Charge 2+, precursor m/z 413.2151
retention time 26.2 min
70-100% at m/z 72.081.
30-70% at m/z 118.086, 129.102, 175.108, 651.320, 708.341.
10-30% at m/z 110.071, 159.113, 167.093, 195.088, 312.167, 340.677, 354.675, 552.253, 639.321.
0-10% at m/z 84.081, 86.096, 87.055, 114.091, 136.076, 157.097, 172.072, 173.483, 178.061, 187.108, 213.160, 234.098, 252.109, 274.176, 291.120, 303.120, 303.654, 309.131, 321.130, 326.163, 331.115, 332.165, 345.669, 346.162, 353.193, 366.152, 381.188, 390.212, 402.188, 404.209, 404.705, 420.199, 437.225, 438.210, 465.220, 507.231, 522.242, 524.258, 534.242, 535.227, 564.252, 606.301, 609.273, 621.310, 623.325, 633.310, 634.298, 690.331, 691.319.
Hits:
  SVGHGNVGV (confidence 99%)
Molecular formula: C34H56N12O12; Mass error: +1.9 ppm; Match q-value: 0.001; Taxon: Homo sapiens; Order not fixed by the main ion series: S1-V2, G3-H4
Peaks accounted for:
m/z 118.086: y1
m/z 175.108: y2
m/z 274.176: y3
m/z 639.321: y7
m/z 187.108: b2
m/z 381.188: b4
m/z 438.210: b5
m/z 552.253: b6
m/z 651.320: b7
m/z 326.163: b7^2
m/z 708.341: b8
m/z 354.675: b8^2
m/z 157.097: y2-H2O
m/z 420.199: b5-H2O
m/z 534.242: b6-H2O
m/z 535.227: b6-NH3
m/z 633.310: b7-H2O
m/z 634.298: b7-NH3
m/z 690.331: b8-H2O
m/z 691.319: b8-NH3
m/z 345.669: b8-H2O^2
m/z 346.162: b8-NH3^2
m/z 159.113: a2
m/z 353.193: a4
m/z 524.258: a6
m/z 623.325: a7
m/z 404.209: precursor-H2O^2
m/z 404.705: precursor-NH3^2
m/z 167.093: int. GH-CO
m/z 172.072: int. GN
m/z 195.088: int. GH
m/z 252.109: int. GHG
m/z 309.131: int. HGN
m/z 366.152: int. GHGN
m/z 72.081: immonium V
m/z 87.055: immonium N
m/z 110.071: immonium H

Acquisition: Species of origin: Homo sapiens. Sample details: run type: fraction series; strain: SK-N-MC expressing HLA-A*02:01; material: cells; health: Ewing sarcoma; treatment: interferon gamma; dose: 100 IU/mL; time: 24 h; extract: HLA class I peptides (bb7.2 immunoprecipitation); fraction: 10. Protease: none. Peptides were fragmented with HCD and the spectra were recorded on Orbitrap Fusion.